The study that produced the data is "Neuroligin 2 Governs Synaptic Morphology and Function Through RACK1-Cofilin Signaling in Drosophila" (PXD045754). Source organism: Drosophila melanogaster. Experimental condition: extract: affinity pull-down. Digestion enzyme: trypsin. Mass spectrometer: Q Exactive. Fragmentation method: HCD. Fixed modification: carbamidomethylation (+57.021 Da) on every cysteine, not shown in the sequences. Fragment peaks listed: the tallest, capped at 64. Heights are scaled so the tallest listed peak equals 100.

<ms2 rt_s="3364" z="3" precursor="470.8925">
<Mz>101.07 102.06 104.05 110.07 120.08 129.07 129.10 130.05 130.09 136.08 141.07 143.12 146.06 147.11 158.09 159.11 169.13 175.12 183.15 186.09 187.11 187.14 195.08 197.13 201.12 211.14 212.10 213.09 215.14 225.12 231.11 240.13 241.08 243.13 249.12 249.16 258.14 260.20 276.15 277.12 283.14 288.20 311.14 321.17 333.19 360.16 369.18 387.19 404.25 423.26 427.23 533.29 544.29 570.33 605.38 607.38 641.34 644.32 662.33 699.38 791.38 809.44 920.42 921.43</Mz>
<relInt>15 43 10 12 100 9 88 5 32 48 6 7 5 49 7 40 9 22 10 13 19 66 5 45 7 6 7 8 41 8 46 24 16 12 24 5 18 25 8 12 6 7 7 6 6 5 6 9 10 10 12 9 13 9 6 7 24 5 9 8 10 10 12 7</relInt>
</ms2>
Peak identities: {"Imm-F": 120.08, "y1-H2O": 129.10, "y1": 147.11, "a1": 102.06, "y1-NH3": 130.09, "a2": 249.12, "y2-H2O": 258.14, "b2": 277.12, "y7": 920.42, "y6": 791.38, "y3": 404.25, "y4": 533.29, "y6-H2O(2+)": 387.19, "y5": 662.33, "y2": 276.15, "y5-H2O": 644.32, "b3-H2O": 360.16}
First choice: EFTLEEEEKEK
Certainty: confident, 99%
Other candidates: none close
Modifications: none
Elemental formula: C61H95N13O25
Theoretical neutral mass: 1409.6562 Da
Mass error: -0.4 ppm
Explained intensity: 39%
Backbone bonds with an ion: 8 of 10
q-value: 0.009
Neutral mass: 1409.656 Da